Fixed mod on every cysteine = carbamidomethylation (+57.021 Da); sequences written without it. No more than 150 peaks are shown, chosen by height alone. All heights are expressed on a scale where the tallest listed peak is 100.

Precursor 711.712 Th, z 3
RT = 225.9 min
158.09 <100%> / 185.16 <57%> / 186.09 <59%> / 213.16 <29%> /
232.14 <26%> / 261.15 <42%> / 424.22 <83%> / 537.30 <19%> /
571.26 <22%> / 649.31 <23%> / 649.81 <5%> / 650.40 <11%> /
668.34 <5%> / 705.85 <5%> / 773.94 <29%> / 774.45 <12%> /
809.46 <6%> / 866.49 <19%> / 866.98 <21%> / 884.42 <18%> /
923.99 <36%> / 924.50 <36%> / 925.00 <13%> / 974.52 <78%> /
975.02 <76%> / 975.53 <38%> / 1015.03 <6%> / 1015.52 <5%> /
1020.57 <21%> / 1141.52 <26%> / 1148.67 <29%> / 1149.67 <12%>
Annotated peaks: 158.09 (a2); 186.09 (b2); 261.15 (y2); 424.22 (y3); 537.30 (y4); 773.94 (y13++); 809.46 (y14++); 866.49 (y15++); 923.99 (y16++); 924.50 (y16++ 13C); 925.00 (y16++ 13C2); 974.52 (y17++); 975.02 (y17++ 13C); 975.53 (y17++ 13C2); 1020.57 (y8); 1148.67 (y9); 1149.67 (y9 13C)
Top candidate: NATDNAGDLIKELQLIYNK, probability 99%
Molecular formula: C93H153N25O32
Calculated mass: 2132.1113 Da
Share of listed intensity explained: 72%
Bonds covered: 10 of 18
Observed mass: 2132.114 Da
Order taken from the database: N1-A2, G7-I10, E12-L15, N18-K19

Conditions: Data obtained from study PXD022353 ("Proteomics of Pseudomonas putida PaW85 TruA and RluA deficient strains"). The sample originates from Pseudomonas putida KT2440. Conditions of this sample: strain: PaW85 (KT2440 isogenic); material: whole cells; genotype: wild type; medium: M9 glucose + casamino acids; time: mid-log phase. Protein digestion was performed with trypsin. Tandem mass spectra were obtained on LTQ Orbitrap XL.